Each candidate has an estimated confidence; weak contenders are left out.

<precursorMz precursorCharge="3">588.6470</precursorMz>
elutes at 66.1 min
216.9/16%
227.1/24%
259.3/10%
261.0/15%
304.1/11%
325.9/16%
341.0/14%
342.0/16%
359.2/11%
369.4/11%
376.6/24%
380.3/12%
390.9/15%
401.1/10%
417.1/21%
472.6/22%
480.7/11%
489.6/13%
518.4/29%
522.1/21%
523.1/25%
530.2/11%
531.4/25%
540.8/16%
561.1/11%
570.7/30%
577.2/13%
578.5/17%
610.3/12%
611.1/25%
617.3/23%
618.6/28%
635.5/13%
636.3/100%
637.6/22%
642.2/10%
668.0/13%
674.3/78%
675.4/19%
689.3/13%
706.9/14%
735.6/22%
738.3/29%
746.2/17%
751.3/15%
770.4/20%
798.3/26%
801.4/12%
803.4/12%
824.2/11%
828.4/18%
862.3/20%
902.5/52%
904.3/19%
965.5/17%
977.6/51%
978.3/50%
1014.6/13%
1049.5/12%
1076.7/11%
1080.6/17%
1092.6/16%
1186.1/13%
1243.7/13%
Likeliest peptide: SAIHLNPEDLGSLIER
Estimated probability: 0.99
Molecular formula: C76H126N22O26
Monoisotopic mass: 1762.9214 Da
Precursor error: -1.2 ppm
Bonds covered: 10 of 15
Specificity: one end was not made by the enzyme
Fragment ions:
304.1 y2
417.1 y3
489.6 b9^2
522.1 b5
530.2 y4
617.3 y5
636.3 b6
674.3 y6
675.4 y6 13C
770.4 y7-NH3
803.4 y14^2
862.3 b8
902.5 y8
977.6 b9

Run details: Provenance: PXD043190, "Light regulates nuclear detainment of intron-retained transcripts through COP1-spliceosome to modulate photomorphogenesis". The sample was obtained from Arabidopsis thaliana. Sample details: genotype: DCS6 overexpression (YFP tag); treatment: immunoprecipitation bait DCS6 (YFP tag). Peptides were produced with trypsin as the protease. Instrument: Orbitrap Fusion, HCD. Expect fragment mass errors of up to 0.5 m/z.